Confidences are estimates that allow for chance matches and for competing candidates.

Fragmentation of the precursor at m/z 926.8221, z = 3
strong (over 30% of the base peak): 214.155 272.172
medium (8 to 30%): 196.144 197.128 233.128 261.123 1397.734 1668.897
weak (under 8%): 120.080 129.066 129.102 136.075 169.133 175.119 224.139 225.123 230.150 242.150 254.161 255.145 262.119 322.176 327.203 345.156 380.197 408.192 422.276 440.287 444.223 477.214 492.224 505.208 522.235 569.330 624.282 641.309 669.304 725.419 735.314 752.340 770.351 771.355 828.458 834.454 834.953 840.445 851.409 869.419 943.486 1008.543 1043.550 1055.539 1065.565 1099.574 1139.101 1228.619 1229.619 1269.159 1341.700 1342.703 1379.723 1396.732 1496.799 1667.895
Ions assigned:
mz,ion
175.12,y1 +R
272.17,y2 +P
828.46,y7
943.49,y8 +D
1099.57,y10 +GV
1228.62,y11 +E
1341.70,y12 +L
1667.90,y15 +PTK
834.45,y15++
242.15,b2 +QI
254.16,y2-H2O
255.15,y2-NH3
224.14,b2-H2O
225.12,b2-NH3
322.18,b3-NH3
214.16,a2
169.13,VP-CO internal
197.13,VP internal
230.15,TK internal
233.13,PY-CO internal
261.12,PY internal
262.12,FN internal
327.20,PTK internal
408.19,PYF internal
440.29,PTKL internal
522.24,PYFN internal
569.33,PTKLE internal
669.30,PYFNF internal
770.35,PYFNFT internal
120.08,immonium F
136.08,immonium Y
771.36,PYFNFT internal 13C
834.95,y15++ 13C
1229.62,y11 13C
1342.70,y12 13C
1668.90,y15 13C
Rank 1: QIPYFNFTVPTKLEGVDTNILDPR isolated at M+1 (90%)
Explained intensity: 76%

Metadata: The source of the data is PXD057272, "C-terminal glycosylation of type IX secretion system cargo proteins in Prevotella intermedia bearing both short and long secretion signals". Source species: Prevotella intermedia ATCC 25611 = DSM 20706. Cleaved with trypsin. Tandem mass spectra were obtained on Orbitrap Fusion Lumos.